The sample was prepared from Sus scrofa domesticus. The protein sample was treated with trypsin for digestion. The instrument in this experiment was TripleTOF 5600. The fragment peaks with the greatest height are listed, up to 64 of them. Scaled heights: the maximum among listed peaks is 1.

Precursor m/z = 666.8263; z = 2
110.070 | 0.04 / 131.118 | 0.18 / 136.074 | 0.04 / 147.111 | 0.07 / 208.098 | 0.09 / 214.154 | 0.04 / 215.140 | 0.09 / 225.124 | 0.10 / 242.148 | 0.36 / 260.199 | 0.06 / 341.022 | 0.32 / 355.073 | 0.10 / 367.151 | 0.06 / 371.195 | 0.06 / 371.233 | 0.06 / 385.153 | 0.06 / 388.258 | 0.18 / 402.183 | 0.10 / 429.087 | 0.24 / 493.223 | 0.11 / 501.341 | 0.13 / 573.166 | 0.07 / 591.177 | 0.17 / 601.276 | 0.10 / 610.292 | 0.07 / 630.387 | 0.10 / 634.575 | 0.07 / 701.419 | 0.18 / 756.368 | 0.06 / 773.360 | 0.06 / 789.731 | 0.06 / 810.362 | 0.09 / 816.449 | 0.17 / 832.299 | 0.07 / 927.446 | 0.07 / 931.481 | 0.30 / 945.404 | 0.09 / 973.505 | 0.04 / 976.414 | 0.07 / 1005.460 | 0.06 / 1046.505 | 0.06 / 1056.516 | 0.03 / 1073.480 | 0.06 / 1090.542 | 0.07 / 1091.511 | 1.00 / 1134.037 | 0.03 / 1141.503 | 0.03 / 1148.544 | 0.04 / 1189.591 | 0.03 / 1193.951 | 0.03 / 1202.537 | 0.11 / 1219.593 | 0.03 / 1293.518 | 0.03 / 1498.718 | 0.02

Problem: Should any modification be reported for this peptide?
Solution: Affirmative: carbamidomethylation on C3.

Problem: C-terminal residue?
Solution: Lysine, i.e. K.

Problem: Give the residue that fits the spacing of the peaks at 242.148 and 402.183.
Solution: The difference is 160.035, which corresponds to cysteine (C) with carbamidomethylation, residue mass 160.031.

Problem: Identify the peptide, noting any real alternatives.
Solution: LQC[Carbamidomethyl]DDAEIQIK (high, 99%)

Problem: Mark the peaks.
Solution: y1 = 147.111; a2 = 214.154; b2-NH3 = 225.124; b2 = 242.148; y2 = 260.199; internal EIQ = 371.195; y3-NH3 = 371.233; b3-NH3 = 385.153; y3 = 388.258; b3 = 402.183; y4 = 501.341; y10-H2O^2 = 601.276; y10^2 = 610.292; y5 = 630.387; y6 = 701.419; y7 = 816.449; y8 = 931.481; b8 = 945.404; y9-H2O = 1073.480; y9 = 1091.511; y10-NH3 = 1202.537